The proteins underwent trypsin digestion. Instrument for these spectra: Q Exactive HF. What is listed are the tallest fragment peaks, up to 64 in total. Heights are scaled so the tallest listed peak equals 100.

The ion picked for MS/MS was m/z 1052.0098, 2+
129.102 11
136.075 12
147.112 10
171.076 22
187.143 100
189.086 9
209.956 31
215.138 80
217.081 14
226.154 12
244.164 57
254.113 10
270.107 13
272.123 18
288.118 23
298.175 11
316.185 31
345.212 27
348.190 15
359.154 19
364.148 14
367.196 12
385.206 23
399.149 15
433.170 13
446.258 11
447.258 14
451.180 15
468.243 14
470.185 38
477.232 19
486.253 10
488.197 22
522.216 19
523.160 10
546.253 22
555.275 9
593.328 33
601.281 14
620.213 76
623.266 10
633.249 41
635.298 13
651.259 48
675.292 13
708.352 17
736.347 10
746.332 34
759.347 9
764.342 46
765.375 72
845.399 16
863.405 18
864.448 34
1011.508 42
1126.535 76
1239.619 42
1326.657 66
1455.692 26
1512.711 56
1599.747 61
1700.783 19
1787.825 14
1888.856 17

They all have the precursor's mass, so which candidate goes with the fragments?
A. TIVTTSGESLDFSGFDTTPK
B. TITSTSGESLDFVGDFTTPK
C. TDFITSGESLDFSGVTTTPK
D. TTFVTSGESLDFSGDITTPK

Best fit: B

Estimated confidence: near certain, 99%
Fragment matches: 187.143 a2, 215.138 b2, 1126.535 y10, 765.375 y7, 1326.657 y12, 1599.747 y15, 244.164 y2, 1512.711 y14, 1011.508 y9, 1239.619 y11, 864.448 y8, 593.328 y5, 316.185 b3, 345.212 y3, 1455.692 y13, 385.206 b4-H2O, 171.076 int. TS-H2O, 1700.783 y16, 272.123 int. VGD, 708.352 y6, 1787.825 y17, 217.081 int. ES, 364.148 int. DFT, 226.154 y2-H2O, 298.175 b3-H2O, 129.102 y1-H2O, 446.258 y4, 486.253 b5-H2O, 147.112 y1, 759.347 b8-H2O, 189.086 int. TS